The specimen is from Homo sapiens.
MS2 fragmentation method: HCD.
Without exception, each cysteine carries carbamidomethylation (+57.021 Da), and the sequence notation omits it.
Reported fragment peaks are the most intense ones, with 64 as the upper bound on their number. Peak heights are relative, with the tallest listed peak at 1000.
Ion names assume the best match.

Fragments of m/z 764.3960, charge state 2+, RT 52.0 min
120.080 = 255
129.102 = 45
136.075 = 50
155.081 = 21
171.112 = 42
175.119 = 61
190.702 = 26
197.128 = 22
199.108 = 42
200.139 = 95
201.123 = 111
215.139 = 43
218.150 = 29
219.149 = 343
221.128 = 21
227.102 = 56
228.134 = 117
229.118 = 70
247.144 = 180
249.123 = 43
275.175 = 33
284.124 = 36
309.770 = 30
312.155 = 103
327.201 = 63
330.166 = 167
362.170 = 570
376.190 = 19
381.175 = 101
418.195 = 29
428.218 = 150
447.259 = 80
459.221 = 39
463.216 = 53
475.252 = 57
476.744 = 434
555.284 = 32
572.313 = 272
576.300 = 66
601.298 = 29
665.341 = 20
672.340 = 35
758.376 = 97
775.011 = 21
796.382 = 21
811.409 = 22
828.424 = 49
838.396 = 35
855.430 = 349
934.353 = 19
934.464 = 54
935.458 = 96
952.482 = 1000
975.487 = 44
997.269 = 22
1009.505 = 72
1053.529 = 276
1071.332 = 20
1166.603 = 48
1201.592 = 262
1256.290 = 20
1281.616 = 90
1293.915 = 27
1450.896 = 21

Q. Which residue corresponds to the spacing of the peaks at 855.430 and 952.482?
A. The distance between the peaks is 97.052, which fits the residue mass of proline (P), 97.053.

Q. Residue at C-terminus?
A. The residue is arginine (R).

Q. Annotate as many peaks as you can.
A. 175.119 is y1, 376.190 is y3, 572.313 is y5, 758.376 is y7, 855.430 is y8, 428.218 is y8²⁺, 952.482 is y9, 476.744 is y9²⁺, 1166.603 is y11, 247.144 is b2, 362.170 is b3, 475.252 is b4, 576.300 is b5, 1053.529 is b10, 555.284 is y5-NH3, 838.396 is y8-NH3, 934.464 is y9-H2O, 935.458 is y9-NH3, 219.149 is a2, 447.259 is a4, 155.081 is int(PG), 171.112 is int(TP-CO), 197.128 is int(PV), 199.108 is int(TP), 201.123 is int(DI-CO), 215.139 is int(IT), 227.102 is int(EP), 229.118 is int(DI), 284.124 is int(PGE), 312.155 is int(DIT-H2O), 330.166 is int(DIT), 381.175 is int(PPGE), 120.080 is F immonium

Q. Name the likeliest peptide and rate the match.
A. FVDITPPGEPVNSR, probability 99%

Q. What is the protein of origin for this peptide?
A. Sorting nexin-29 (SNX29, Q8TEQ0), residues 772 to 785.

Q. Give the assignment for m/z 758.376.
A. The peak at m/z 758.376 belongs to y7, i.e. the last 7 residues (GEPVNSR), charge 1+.

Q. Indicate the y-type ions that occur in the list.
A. y1, y3, y5, y7, y8, y9 and y11.